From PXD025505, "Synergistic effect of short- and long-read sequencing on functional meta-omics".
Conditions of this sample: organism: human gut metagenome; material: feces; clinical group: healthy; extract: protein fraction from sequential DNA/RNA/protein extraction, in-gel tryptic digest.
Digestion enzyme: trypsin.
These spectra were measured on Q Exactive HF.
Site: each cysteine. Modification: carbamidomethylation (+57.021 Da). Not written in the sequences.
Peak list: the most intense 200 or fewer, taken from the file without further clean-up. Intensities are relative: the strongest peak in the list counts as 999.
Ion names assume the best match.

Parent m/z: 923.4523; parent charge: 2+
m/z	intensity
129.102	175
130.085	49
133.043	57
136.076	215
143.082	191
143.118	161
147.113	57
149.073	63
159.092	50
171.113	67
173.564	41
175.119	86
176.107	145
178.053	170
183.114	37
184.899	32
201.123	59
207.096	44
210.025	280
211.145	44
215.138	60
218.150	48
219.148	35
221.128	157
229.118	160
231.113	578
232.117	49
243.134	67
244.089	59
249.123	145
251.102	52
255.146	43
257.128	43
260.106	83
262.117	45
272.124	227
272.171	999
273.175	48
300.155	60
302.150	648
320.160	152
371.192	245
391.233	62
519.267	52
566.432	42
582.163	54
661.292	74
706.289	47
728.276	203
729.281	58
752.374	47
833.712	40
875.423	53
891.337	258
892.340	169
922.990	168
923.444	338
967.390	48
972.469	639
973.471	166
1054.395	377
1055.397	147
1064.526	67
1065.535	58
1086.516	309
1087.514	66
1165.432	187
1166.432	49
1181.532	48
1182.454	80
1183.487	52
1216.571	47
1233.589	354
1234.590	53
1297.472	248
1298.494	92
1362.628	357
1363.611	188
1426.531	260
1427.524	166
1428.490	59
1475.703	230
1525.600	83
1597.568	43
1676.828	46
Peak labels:
y1+ +R 175.119
y5+ 661.292
y7+ +TL 875.423
y8+ +P 972.469
y9+ +N 1086.516
y10+ +F 1233.589
y11+ +E 1362.628
y12+ +I 1475.703
b2+ +AA 143.082
b3+ +E 272.124
b4+ +V 371.192
y10-NH3+ 1216.571
int(AEV) 300.155
y8+ isotope 973.471
y9+ isotope 1087.514
y10+ isotope 1234.590
Suggested sequence: AAEVIEFNPTLEENNR (confidence 0.99)
Formula: C79H124N22O29
Calculated mass: 1844.8905 Da
Intensity explained: 26%
Backbone bonds with an ion: 10 of 15
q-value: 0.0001
Order taken from the database: T10-L11, E12-N15